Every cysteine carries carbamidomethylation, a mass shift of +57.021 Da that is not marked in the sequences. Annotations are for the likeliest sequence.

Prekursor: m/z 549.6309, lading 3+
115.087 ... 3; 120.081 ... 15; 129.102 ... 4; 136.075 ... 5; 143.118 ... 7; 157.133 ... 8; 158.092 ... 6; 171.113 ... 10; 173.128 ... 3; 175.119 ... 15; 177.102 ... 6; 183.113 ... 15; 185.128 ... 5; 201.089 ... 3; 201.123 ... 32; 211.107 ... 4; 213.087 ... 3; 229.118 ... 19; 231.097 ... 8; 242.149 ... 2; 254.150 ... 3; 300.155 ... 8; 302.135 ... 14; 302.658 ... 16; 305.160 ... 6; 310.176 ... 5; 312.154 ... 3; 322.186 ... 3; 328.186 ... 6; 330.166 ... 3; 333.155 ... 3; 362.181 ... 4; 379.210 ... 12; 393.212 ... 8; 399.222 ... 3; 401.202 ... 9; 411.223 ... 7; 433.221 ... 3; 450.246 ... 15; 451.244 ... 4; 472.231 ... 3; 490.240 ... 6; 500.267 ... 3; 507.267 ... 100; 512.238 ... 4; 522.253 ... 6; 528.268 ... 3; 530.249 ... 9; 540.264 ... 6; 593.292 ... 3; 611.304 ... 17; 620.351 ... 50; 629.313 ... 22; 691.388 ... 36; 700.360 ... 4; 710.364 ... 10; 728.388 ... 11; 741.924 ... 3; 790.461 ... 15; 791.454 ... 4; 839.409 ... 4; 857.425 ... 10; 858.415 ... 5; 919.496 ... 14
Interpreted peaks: 175.119 (y1 +R) | 322.186 (y2 +F) | 379.210 (y3 +G) | 450.246 (y4 +A) | 507.267 (y5 +G) | 620.351 (y6 +I) | 691.388 (y7 +A) | 790.461 (y8 +V) | 919.496 (y9 +E) | 229.118 (b2 +EV) | 328.186 (b3 +V) | 629.313 (b6 +TEA) | 728.388 (b7 +V) | 857.425 (b8 +E) | 158.092 (y1-NH3) | 305.160 (y2-NH3) | 362.181 (y3-NH3) | 433.221 (y4-NH3) | 490.240 (y5-NH3) | 451.244 (y9-H2O++) | 211.107 (b2-H2O) | 310.176 (b3-H2O) | 411.223 (b4-H2O) | 540.264 (b5-H2O) | 611.304 (b6-H2O) | 710.364 (b7-H2O) | 839.409 (b8-H2O) | 201.123 (a2) | 143.118 (internal AV-CO) | 157.133 (internal AI-CO) | 171.113 (internal AV) | 185.128 (internal AI) | 201.089 (internal EA) | 213.087 (internal TE-H2O) | 231.097 (internal TE) | 242.149 (internal AIG) | 300.155 (internal EAV) | 302.135 (internal TEA) | 312.154 (internal VTE-H2O) | 330.166 (internal VTE) | 333.155 (internal GAGF) | 399.222 (internal AVEV) | 401.202 (internal VTEA) | 120.081 (immonium F)
Sequence: EVVTEAVEVAIGAGFR 99%
Modifications: none
Elemental formula: C73H119N19O24
Theoretical neutral mass: 1645.8675 Da
Precursor error: +2.0 ppm
Cleavages seen: 12 of 15
Precursor neutral mass: 1645.871 Da
Order not fixed by the main ion series: E1-V2, T4-A6

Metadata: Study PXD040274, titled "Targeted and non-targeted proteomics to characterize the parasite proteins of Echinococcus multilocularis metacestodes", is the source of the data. Species of origin: Echinococcus multilocularis. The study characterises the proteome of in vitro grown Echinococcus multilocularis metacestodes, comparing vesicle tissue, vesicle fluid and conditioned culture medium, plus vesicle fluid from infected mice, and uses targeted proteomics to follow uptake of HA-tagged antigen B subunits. Recorded for this sample: material: metacestode vesicle tissue; method: nanoLC C18, Q Exactive, data-dependent label-free. Proteins were digested with trypsin. MS/MS fragmentation: HCD.